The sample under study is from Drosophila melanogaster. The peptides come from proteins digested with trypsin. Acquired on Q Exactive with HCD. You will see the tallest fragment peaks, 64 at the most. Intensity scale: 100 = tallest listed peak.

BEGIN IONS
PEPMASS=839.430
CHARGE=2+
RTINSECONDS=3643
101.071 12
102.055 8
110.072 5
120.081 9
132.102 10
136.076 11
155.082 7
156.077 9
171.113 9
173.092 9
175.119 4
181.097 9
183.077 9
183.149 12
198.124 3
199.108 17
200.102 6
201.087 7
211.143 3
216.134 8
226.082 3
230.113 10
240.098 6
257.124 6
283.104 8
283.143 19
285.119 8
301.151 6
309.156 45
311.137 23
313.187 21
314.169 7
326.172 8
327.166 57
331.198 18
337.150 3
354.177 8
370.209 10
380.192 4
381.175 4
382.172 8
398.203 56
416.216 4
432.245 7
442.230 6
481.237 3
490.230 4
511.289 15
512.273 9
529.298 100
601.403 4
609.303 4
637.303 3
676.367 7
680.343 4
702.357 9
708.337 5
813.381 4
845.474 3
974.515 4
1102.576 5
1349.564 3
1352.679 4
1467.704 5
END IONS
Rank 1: PLDSYQEEDLTVLR, 65%
Observed mass: 1676.845 Da
Peaks accounted for: immonium Q at 101.071; immonium E at 102.055; immonium Y at 136.076; y1+ at 175.119; a2+ at 183.149; b2+ at 211.143; b3+ at 326.172; y5+ at 601.403; y7+ at 845.474; y8+ at 974.515; y9+ at 1102.576; y11+ at 1352.679; y12+ at 1467.704